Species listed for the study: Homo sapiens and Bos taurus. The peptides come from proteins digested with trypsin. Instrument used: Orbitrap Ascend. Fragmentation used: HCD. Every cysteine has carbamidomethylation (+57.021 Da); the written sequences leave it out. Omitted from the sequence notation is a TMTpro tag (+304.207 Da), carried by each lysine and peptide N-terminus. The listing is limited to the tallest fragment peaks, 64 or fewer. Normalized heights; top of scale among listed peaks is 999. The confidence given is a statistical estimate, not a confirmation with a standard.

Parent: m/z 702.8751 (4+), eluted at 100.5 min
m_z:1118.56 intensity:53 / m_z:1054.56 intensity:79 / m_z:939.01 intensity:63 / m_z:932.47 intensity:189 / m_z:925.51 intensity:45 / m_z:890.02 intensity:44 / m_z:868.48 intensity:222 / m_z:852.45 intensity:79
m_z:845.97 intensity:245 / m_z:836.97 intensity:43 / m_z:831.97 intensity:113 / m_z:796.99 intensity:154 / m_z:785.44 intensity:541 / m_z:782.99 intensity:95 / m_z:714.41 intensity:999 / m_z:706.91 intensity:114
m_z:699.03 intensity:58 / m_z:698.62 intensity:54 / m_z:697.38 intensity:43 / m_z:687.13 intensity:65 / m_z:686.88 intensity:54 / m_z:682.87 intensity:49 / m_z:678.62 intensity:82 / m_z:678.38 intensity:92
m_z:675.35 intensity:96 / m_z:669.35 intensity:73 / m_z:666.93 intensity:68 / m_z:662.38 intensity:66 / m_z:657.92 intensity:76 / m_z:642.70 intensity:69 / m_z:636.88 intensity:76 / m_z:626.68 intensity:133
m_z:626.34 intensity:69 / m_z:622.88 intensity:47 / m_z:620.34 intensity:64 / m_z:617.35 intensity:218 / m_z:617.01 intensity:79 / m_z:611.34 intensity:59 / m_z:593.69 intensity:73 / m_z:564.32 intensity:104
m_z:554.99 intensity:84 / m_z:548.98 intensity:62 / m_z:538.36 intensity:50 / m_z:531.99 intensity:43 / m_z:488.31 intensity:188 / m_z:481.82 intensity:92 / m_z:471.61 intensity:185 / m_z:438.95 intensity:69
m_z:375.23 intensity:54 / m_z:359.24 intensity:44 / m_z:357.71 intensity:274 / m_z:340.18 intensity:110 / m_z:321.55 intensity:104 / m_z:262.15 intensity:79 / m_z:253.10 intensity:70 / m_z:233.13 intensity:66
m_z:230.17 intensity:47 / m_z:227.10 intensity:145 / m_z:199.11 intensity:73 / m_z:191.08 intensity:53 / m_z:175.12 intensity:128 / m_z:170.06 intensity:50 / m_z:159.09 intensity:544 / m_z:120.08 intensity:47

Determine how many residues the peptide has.
The peptide is 18 residues long.

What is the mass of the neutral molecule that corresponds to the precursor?
A neutral mass of 2807.471 Da follows from (m/z − 1.00728) × 4.

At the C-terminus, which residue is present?
The residue is arginine (R).

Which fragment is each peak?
{"175.12": "y1", "262.15": "y2", "375.23": "y3", "488.31": "y4", "617.35": "y5", "714.41": "y6", "357.71": "y6 2+", "785.44": "y7", "932.47": "y8", "1118.56": "y9", "636.88": "b5 2+", "845.97": "b9 2+", "564.32": "b9 3+", "939.01": "b10 2+", "626.34": "b10 3+", "675.35": "b11 3+", "699.03": "b12 3+", "697.38": "y6-NH3", "868.48": "y8-CH4SO", "1054.56": "y9-CH4SO", "481.82": "b3-H3PO4 2+", "538.36": "b4-H3PO4 2+", "666.93": "b7-H3PO4 2+", "706.91": "b7-H2O 2+", "796.99": "b9-H3PO4 2+", "836.97": "b9-H2O 2+", "890.02": "b10-H3PO4 2+", "686.88": "parent-CH4SO 4+", "698.62": "parent-NH3 4+", "199.11": "internal TP", "227.10": "internal PE", "340.18": "internal PEL", "159.09": "Imm-W", "626.68": "b10 3+ isotope", "687.13": "parent-CH4SO 4+ isotope"}

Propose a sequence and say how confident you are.
RKS(ph)LVGTPYWM(ox)APELISR
How sure: near certain, 99%

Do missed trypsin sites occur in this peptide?
Missed cleavage count: 2; located after R1 and K2.

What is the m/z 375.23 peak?
Peak m/z 375.23 -> y3: the last 3 residues (ISR), charge 1+.